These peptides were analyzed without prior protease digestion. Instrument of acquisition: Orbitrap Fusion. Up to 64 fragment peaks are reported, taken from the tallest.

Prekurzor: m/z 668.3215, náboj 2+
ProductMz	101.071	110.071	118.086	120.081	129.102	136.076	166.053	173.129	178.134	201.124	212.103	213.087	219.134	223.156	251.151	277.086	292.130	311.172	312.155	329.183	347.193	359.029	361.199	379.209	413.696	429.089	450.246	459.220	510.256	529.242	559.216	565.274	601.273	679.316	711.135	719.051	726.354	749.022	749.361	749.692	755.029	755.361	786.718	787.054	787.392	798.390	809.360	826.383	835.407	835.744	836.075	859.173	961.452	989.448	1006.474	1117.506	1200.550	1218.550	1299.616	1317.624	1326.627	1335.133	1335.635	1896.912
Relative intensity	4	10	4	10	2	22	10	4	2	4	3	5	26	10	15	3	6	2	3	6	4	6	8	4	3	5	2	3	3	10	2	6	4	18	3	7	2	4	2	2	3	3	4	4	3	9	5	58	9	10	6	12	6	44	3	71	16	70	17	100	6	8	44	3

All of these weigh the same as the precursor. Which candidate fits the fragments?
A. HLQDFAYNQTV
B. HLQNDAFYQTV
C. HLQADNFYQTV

C, i.e. HLQADNFYQTV.

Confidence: 0.99
Fragment matches: 1117.506 (b9), 1218.550 (b10), 826.383 (b7), 989.448 (b8), 1335.635 (parent), 219.134 (y2), 136.076 (Y immonium), 679.316 (b6), 1200.550 (b10-H2O), 251.151 (b2), 110.071 (H immonium), 223.156 (a2), 120.081 (F immonium), 798.390 (a7), 361.199 (b3-H2O), 961.452 (a8), 292.130 (internal YQ), 565.274 (b5), 329.183 (y3-H2O), 809.360 (b7-NH3), 379.209 (b3), 347.193 (y3), 201.124 (y2-H2O), 101.071 (Q immonium), 118.086 (y1), 601.273 (b10-NH3++), 510.256 (y4), 413.696 (b7++), 450.246 (b4)